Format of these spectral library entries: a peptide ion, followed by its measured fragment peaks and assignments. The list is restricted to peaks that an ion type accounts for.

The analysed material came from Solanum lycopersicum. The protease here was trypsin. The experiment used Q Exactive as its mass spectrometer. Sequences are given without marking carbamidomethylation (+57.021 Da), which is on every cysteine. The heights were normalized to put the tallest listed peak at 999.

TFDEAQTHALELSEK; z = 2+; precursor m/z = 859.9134
120.081	562	imm. F
129.102	266	y1-H2O
147.112	287	y1
221.128	999	a2
249.124	178	b2
363.185	210	y3
364.151	168	b3
735.849	216	y13++
789.436	177	y7
926.487	203	y8
1001.429	199	b9
Conf.: secure

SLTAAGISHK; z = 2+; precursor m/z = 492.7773
110.071	167	imm. H
129.102	402	y1-H2O
130.087	56	y1-NH3
145.097	81	internal-TA-CO
147.113	174	y1
155.081	60	internal-TA-H2O
171.113	71	internal-GI
173.092	153	internal-TA
173.129	999	a2
201.123	281	b2
244.131	47	internal-TAA
371.205	165	y3
541.309	86	y5
612.349	212	y6
683.384	209	y7
784.425	373	y8
Conf.: secure

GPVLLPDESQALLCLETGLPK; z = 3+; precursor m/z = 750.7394
129.103	310	y1-H2O
130.086	116	y1-NH3
133.043	103	imm. C(cam)
147.113	369	y1
155.081	146	b2
226.156	94	a3
244.166	999	y2
246.128	108	internal-LC-CO
254.150	240	b3
268.166	68	internal-GLP
274.122	71	internal-LC
326.170	74	internal-LPD
339.240	233	y3-H2O
342.130	128	internal-PDE
367.235	328	b4
414.272	122	y4
452.325	118	a5
459.239	75	y8++
480.319	264	b5
515.320	141	y5
557.220	93	internal-PDESQ
644.358	96	y6
757.445	288	y7
917.479	613	y8
1030.562	410	y9
1107.570	357	b11
1220.656	262	b12
Conf.: secure

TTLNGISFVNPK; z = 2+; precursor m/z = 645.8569
120.081	146	imm. F
129.102	444	y1-H2O
130.086	460	y1-NH3
147.113	219	y1
172.072	64	internal-NG
175.107	606	a2
185.092	576	b2-H2O
187.144	175	internal-TL-CO
203.102	505	b2
207.112	34	internal-SF-CO
214.120	35	internal-VN
215.139	59	internal-TL
226.156	194	y2-H2O
228.134	198	internal-LN
235.108	159	internal-SF
244.166	640	y2
285.156	252	internal-LNG
298.176	362	b3-H2O
341.184	293	y3-NH3
358.209	526	y3
386.206	39	internal-TLNG
448.221	64	internal-SFVN
457.277	228	y4
604.347	160	y5
691.377	999	y6
804.464	191	y7
861.482	593	y8
958.504	214	y9-NH3
975.526	701	y9
1071.585	141	y10-NH3
1088.605	268	y10
Conf.: secure